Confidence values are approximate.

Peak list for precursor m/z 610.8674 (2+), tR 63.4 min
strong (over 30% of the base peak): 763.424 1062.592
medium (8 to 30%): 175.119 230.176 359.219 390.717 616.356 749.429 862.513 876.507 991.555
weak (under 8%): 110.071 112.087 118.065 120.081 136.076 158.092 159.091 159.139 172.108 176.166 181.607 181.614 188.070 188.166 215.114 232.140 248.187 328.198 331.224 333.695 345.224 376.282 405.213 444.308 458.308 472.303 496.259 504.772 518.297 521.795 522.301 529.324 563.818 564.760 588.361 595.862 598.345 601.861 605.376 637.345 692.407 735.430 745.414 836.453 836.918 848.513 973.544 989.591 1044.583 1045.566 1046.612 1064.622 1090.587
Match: (tmt)-EIGSFLLGR
Chance of being right: 99%
Next best: none found
PTMs: a TMT 6/10/11-plex tag on the N-terminus | Error: +6.1 ppm | Explained intensity: 51% | Cleavages seen: 8 of 8 | Protein: Tryptophanase (tnaA, Q8XB34) | Position in protein: 395-403 | Taxon: Escherichia coli | Precursor neutral mass: 1219.720 Da
Explained peaks:
175.119 y1
232.140 y2
345.224 y3
458.308 y4
605.376 y5
692.407 y6
749.429 y7
862.513 y8
359.219 b1
472.303 b2
529.324 b3
616.356 b4
763.424 b5
876.507 b6
989.591 b7
1046.612 b8
158.092 y1-NH3
215.114 y2-NH3
328.198 y3-NH3
588.361 y5-NH3
598.345 b4-H2O
745.414 b5-H2O
331.224 a1
444.308 a2
735.430 a5
848.513 a6
601.861 p-H2O^2
405.213 int. IGSF
112.087 Imm-R-NH3
120.081 Imm-F

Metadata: The sample comes from Escherichia coli. Sample conditions: strain: DH5-alpha; material: cell lysate digest; medium: LB broth. Digestion: trypsin. Setup: Orbitrap Fusion, HCD.